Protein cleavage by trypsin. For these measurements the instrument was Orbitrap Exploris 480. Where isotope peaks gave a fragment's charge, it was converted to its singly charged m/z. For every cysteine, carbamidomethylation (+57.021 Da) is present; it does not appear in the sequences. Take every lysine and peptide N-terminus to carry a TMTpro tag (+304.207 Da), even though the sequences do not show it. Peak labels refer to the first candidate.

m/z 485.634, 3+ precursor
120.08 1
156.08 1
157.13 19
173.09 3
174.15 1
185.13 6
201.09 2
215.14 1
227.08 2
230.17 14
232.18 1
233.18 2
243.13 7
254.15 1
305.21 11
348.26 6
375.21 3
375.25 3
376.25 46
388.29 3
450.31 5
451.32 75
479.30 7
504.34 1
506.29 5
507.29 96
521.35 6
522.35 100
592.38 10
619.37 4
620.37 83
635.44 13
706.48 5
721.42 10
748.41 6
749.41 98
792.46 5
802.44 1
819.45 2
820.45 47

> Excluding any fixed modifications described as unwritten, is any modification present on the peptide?
None to report.

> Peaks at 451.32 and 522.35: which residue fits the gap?
Measured gap 71.03 versus residue mass 71.04: a match to alanine (A).

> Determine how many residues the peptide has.
A total of 8 residues.

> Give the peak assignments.
| m/z | ion |
|---|---|
| 451.32 | y1 +K |
| 522.35 | y2 +A |
| 635.44 | y3 +L |
| 706.48 | y4 +A |
| 376.25 | b1 +A |
| 507.29 | b2 +M |
| 620.37 | b3 +L |
| 749.41 | b4 +E |
| 820.45 | b5 +A |
| 504.34 | y2-H2O |
| 802.44 | b5-H2O |
| 348.26 | a1 |
| 479.30 | a2 |
| 592.38 | a3 |
| 721.42 | a4 |
| 792.46 | a5 |
| 157.13 | int AL-CO |
| 173.09 | int EA-CO |
| 185.13 | int AL |
| 201.09 | int EA |
| 215.14 | int LE-CO |
| 243.13 | int LE |
| 305.21 | cleaved tag |

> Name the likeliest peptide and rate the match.
AMLEALAK (confidence 99%)

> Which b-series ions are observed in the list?
b1, b2, b3, b4 and b5.